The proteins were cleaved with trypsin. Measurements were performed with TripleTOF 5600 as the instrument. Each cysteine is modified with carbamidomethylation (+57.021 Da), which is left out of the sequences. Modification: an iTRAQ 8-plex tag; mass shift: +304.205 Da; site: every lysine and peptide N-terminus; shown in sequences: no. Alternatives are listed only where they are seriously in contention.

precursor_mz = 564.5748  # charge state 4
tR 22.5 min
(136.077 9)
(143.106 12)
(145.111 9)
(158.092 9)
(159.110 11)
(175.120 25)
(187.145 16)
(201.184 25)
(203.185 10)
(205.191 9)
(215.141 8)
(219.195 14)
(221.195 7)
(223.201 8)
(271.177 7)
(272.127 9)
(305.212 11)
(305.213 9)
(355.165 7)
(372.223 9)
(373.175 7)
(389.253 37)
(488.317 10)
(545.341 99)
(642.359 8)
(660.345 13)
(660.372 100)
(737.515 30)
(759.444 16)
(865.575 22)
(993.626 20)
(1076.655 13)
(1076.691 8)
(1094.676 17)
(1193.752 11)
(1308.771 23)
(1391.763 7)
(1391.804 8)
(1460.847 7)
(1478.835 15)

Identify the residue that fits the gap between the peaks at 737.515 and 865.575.
Spacing 128.060 -> glutamine (Q), residue mass 128.059.

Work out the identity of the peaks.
{"660.372": "y6", "545.341": "y5", "389.253": "y3", "737.515": "b1", "175.120": "y1", "1308.771": "b6", "865.575": "b2", "993.626": "b3", "1094.676": "b4", "759.444": "y7", "187.145": "int. TI-CO", "1478.835": "b8-H2O", "1076.655": "b4-H2O", "1193.752": "b5", "488.317": "y4", "305.213": "whole tag", "372.223": "y3-NH3", "158.092": "y1-NH3", "272.127": "int. VDG", "1391.804": "b7-H2O", "642.359": "y6-H2O", "215.141": "int. TI", "373.175": "int. DGVT", "271.177": "y2-NH3"}

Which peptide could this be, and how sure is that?
1) KQQTVDTSVDGVTIR - 99%

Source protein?
Inter-alpha-trypsin inhibitor heavy chain H1 (ITIH1, A0ABI8AD18), residues 39 to 53.